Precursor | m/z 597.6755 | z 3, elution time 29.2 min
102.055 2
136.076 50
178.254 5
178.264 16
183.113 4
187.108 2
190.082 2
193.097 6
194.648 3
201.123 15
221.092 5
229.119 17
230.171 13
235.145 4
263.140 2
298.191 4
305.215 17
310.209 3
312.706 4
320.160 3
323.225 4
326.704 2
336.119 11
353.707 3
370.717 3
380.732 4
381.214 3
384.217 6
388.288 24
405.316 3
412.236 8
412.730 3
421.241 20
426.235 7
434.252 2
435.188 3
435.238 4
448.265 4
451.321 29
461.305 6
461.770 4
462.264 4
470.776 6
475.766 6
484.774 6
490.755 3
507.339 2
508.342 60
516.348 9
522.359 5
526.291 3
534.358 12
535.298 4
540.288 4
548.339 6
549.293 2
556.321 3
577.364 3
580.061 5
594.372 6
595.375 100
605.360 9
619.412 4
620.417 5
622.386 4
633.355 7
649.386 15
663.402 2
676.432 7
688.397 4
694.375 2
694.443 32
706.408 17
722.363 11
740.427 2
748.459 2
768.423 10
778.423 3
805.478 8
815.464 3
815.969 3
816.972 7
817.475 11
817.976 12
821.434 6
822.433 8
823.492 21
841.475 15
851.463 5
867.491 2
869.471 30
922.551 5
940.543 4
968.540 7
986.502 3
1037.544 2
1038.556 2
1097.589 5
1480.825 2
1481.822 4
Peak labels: y1 (451.32); y2 (508.34); y3 (595.38); y3^2+ (298.19); y4 (694.44); y5 (823.49); y6 (922.55); b2 (534.36); b3 (649.39); b4 (706.41); b4^2+ (353.71); b5 (869.47); b5^2+ (435.24); b6 (968.54); b6^2+ (484.77); b7 (1097.59); b7^2+ (549.29); y3-18 (577.36); y4-18 (676.43); y5-18 (805.48); b2-18 (516.35); b4-18 (688.40); b5-18 (851.46); b5-18^2+ (426.24); b6-18^2+ (475.77); b7-18^2+ (540.29); a5 (841.48); a6 (940.54); VS internal (187.11); GY-28 internal (193.10); VE-28 internal (201.12); GY internal (221.09); VE internal (229.12); YV-28 internal (235.15); YV internal (263.14); GYV internal (320.16); DGY internal (336.12); DGYV internal (435.19); K[TMTpro]D internal (548.34); K[TMTpro]DG internal (605.36); K[TMTpro]DGY internal (768.42); imm E (102.06); imm Y (136.08); whole tag (305.22)
Matches:
1. TK[TMTpro]DGYVEVSGK[TMTpro]	0.99
Modified residues: a TMTpro tag on K2 and a TMTpro tag on K11
Matched intensity: 67%
From protein: Heat shock protein beta-8 (Hspb8, Q9JK92)
Position in protein: 114-124
Protein's organism: Mus musculus

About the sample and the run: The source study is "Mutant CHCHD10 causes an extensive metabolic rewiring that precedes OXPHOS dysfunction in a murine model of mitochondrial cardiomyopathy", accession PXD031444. The sample was taken from Mus musculus. Recorded for this sample: material: heart. The sample was digested using trypsin. Fragmentation was carried out by HCD, with Orbitrap Fusion Lumos as the instrument.